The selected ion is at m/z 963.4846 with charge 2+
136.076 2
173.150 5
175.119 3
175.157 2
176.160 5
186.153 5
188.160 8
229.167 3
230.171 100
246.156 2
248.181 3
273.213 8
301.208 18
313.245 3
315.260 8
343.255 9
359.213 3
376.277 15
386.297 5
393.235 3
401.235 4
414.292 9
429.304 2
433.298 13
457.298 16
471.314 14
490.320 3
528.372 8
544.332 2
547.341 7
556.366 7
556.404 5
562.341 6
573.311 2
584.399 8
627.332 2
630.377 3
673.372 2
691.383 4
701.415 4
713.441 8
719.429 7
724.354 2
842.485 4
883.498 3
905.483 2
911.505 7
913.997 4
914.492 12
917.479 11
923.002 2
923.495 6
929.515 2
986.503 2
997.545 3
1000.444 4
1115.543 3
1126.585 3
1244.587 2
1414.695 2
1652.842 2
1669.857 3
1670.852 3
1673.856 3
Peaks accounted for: 230.17 cleaved tag, 301.21 b1+, 376.28 y1+, 471.31 b3+, 433.30 y2+, 914.49 precursor-H3PO4++, 917.48 y6+, 414.29 b2+, 584.40 b4+, 273.21 a1+, 713.44 b5+, 911.51 b7-H3PO4+, 562.34 y3+, 556.40 a4+, 386.30 a2+, 842.49 b6+, 691.38 y4+, 1115.54 y8-H3PO4+, 673.37 y4-H2O+, 544.33 y3-H2O+, 1244.59 y9-H3PO4+, 986.50 y7-H3PO4+, 1414.70 y11-H3PO4+
Rank 1: [TMT6plex]-ALGLEES[Phospho]PEEEGK[TMT6plex]
Estimated probability: 99%
Modifications: a TMT 6/10/11-plex tag on the N-terminus, phosphorylation on S7 and a TMT 6/10/11-plex tag on K13 | Error: +5.7 ppm | Share of listed intensity explained: 61% | Bond coverage: 11 of 12 | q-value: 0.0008 | Source protein: Microtubule-associated protein 1A (Map1a, Q9QYR6) | Position in protein: 1600-1612 | Protein's organism: Mus musculus | Order not shown by the fragments: P8-E9

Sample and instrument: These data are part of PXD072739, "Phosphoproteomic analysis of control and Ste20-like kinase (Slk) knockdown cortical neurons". Taxon: Mus musculus. The sample: material: cultured cortical neurons; time: 14-15 days in vitro; medium: Basal Medium Eagle with B-27, FBS, glucose, L-glutamine; extract: phosphopeptide enrichment; mixed conditions: control vector (channels 126-128C) and Slk knockdown shRNA (channels 129N-131). Proteolysis was carried out with trypsin. Which instrument and fragmentation? Q Exactive and HCD.